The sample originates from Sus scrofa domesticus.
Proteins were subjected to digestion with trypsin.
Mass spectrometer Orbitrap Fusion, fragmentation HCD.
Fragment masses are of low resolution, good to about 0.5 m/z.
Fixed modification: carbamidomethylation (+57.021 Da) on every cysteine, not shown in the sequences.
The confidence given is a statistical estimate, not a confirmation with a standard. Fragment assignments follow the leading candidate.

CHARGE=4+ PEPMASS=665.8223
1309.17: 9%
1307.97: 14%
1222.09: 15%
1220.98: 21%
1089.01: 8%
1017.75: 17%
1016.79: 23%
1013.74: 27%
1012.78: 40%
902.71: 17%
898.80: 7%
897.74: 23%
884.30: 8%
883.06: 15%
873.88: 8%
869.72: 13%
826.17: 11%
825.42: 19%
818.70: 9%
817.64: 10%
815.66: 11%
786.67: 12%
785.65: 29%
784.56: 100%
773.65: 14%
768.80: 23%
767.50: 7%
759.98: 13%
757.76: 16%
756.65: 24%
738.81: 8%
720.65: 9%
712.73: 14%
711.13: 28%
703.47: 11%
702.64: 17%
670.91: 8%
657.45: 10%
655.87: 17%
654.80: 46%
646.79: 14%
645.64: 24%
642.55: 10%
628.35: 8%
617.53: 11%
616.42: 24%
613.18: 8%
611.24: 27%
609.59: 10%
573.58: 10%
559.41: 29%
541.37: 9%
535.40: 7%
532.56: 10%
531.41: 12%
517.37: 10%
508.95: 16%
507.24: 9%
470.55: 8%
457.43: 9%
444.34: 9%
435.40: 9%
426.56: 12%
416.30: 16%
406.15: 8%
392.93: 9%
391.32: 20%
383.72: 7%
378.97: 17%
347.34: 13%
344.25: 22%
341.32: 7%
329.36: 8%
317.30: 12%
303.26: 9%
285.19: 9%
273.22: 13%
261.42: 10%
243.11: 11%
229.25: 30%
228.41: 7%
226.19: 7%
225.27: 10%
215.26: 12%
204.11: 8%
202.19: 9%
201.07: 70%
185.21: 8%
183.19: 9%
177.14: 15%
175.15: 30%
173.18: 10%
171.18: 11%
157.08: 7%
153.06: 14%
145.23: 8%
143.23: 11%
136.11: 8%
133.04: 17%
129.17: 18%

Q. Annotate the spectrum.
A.
  645.64 y5
  773.65 y6 +Q
  902.71 y7 +E
  1016.79 y8 +N
  508.95 y8²⁺
  1220.98 y10 +GF
  1307.97 y11 +S
  654.80 y11²⁺
  711.13 y12²⁺ +L
  768.80 y13²⁺ +D
  825.42 y14²⁺ +I
  329.36 b3 +GDR
  444.34 b4 +D
  559.41 b5 +D
  616.42 b6 +G
  784.56 b8 +PA
  392.93 b8²⁺
  897.74 b9 +I
  1012.78 b10 +D
  873.88 y15-H2O²⁺
  767.50 b8-NH3
  145.23 a2
  531.41 a5 or y4
  617.53 b6 isotope
  785.65 b8 isotope
  898.80 b9 isotope
  1013.74 b10 isotope
  1017.75 y8 isotope
  1222.09 y10 isotope

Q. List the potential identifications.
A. GDRDDGPAIDIDLSGFNEQNDLKR
Probability: 99%

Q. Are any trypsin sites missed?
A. 2, after R3 and K23.

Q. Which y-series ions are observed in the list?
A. y5, y6, y7, y8, y10, y11, y12, y13 and y14.

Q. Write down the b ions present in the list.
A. b3, b4, b5, b6, b8, b9 and b10.